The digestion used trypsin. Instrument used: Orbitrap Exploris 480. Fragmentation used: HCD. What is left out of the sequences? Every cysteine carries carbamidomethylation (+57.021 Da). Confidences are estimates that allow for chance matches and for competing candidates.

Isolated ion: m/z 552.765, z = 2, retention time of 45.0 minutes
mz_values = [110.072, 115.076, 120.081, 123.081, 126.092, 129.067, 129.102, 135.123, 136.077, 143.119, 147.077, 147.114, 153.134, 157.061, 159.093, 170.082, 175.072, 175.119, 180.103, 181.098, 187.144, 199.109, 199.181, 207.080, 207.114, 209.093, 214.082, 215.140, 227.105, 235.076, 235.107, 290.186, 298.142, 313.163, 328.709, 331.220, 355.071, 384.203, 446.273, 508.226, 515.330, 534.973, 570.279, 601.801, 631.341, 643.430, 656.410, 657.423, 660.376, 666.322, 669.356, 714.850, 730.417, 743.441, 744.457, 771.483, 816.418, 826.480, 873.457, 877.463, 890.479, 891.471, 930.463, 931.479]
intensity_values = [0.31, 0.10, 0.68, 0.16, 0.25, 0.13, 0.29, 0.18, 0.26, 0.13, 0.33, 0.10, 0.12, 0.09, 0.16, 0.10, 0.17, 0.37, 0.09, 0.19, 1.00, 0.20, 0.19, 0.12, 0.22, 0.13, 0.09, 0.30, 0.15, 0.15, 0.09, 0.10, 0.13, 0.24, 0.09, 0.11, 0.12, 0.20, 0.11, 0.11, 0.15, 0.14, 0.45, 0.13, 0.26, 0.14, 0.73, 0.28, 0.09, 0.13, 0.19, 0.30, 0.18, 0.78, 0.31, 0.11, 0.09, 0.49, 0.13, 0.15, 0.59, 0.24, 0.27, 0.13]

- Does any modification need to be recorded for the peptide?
  Yes, the peptide carries a heavy SILAC label on K10.

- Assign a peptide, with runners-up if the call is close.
  SSGGFVWACK[Label:13C(6)]
Confidence in the match: firm

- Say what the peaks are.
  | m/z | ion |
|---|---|
| 153.13 | y1 |
| 313.16 | y2 |
| 384.20 | y3 |
| 570.28 | y4 |
| 669.36 | y5 |
| 816.42 | y6 |
| 930.46 | y8 |
| 175.07 | b2 |
| 135.12 | y1-H2O |
| 157.06 | b2-H2O |
| 214.08 | b3-H2O |
| 147.08 | a2 |
| 120.08 | immonium F |
| 159.09 | immonium W |